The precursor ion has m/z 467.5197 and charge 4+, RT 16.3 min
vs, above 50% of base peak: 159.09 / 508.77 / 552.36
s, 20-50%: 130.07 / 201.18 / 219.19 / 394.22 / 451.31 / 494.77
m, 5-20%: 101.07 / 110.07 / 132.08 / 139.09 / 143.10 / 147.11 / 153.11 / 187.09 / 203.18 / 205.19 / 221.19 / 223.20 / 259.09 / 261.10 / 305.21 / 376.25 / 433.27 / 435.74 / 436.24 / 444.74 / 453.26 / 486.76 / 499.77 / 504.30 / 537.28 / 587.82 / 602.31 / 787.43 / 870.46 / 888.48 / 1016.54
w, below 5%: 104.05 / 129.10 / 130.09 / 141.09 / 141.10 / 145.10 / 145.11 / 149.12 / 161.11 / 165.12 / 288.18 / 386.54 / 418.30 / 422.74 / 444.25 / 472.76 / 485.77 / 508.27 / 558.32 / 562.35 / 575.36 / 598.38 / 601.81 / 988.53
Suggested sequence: [iTRAQ8plex]-RNPDTQWITK[iTRAQ8plex] (0.99)
Chemical formula: C69[13C]14H135N23[15N]2O23; Monoisotopic mass: 1866.0573 Da; Error: -4.1 ppm; Matched intensity: 53%; Backbone bonds with an ion: 7 of 9; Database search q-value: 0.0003; Taxon: Ctenopharyngodon idella; Measured neutral mass: 1866.050 Da; Stretches of unproven order: R1-N2, P3-D4
Fragment assignments:
| m/z | ion |
|---|---|
| 451.31 | y1 |
| 552.36 | y2 |
| 575.36 | b2 |
| 288.18 | b2 2+ |
| 787.43 | b4 |
| 394.22 | b4 2+ |
| 888.48 | b5 |
| 444.74 | b5 2+ |
| 1016.54 | b6 |
| 508.77 | b6 2+ |
| 601.81 | b7 2+ |
| 558.32 | b2-NH3 |
| 870.46 | b5-H2O |
| 435.74 | b5-H2O 2+ |
| 499.77 | b6-H2O 2+ |
| 101.07 | imm(Q) |
| 159.09 | imm(W) |
| 305.21 | tag ion |
| 436.24 | b5-H2O 2+ M+1 |

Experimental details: Enzymatic digestion was performed using trypsin. Data acquired on Q Exactive.